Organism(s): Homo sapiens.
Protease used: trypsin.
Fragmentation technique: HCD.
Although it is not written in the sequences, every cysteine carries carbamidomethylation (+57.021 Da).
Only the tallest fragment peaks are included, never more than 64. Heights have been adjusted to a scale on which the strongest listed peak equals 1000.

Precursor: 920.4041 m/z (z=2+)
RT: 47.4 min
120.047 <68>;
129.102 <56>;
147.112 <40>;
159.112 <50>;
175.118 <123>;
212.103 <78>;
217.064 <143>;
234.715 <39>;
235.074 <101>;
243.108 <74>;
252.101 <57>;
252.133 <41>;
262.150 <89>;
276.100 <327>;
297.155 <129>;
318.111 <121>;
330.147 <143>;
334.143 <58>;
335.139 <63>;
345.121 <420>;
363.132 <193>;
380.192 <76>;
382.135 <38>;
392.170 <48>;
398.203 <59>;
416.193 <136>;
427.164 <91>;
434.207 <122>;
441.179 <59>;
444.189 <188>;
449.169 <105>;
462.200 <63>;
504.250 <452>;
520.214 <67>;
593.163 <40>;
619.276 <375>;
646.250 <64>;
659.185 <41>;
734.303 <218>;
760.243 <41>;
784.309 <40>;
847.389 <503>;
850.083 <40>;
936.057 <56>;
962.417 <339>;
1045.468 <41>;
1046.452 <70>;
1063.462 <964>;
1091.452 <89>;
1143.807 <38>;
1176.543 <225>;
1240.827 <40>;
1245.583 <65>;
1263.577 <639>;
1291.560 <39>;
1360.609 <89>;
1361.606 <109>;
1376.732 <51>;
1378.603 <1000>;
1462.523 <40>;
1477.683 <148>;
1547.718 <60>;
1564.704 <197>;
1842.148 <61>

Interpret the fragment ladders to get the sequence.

Taking the precursor at m/z 920.4041 with its charge of 2+, we get a neutral mass of 1838.794 Da.

Here is the y series, read from the C-terminus and starting from water plus a proton (19.018):
y1 175.118: +156.100 = R
y2 262.150: +87.032 = S
y4 504.250: +242.100 = tentatively N + Q, order unknown
y5 619.276: +115.026 = D
y6 734.303: +115.027 = D
y7 847.389: +113.086 = L/I
y8 962.417: +115.028 = D
y9 1063.462: +101.045 = T
y10 1176.543: +113.081 = L/I
y11 1263.577: +87.034 = S
y12 1378.603: +115.026 = D
y13 1477.683: +99.080 = V
y14 1564.704: +87.021 = S
Final y -> MH+: 275.10 = tentatively M(+15.99) + Q, order unknown

Series: b; read from: N-terminus; start: a proton (1.007):
b? 276.100: +275.093 = tentatively M(+15.99) + Q, order unknown
b? 363.132: +87.032 = S
b? 462.200: +99.068 = V

Putting the steps together: <gap 275.093>SVDSLTDLDD<gap 242.100>SR. This is not a full sequence. Each L may be isoleucine.

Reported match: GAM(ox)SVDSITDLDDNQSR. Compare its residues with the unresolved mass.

- GAM(ox): calculated 275.094, observed 275.093
- NQ: calculated 242.102, observed 242.100
Its calculated mass is 1838.795 Da, and the precursor gives 1838.794.

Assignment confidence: very strong
What each peak is:
y1: 175.118
b3-64: 212.103
internal M(ox)S-18: 217.064
internal M(ox)S: 235.074
internal NQ: 243.108
y2: 262.150
b3: 276.100
internal M(ox)SV: 334.143
a4: 335.139
b4-18: 345.121
b4: 363.132
b5-64: 398.203
a5: 434.207
b5-18: 444.189
internal M(ox)SVD: 449.169
b5: 462.200
y4: 504.250
y5: 619.276
b7-18: 646.250
y6: 734.303
y7: 847.389
y8: 962.417
y9: 1063.462
y10: 1176.543
y11: 1263.577
y12: 1378.603
y13: 1477.683
y14: 1564.704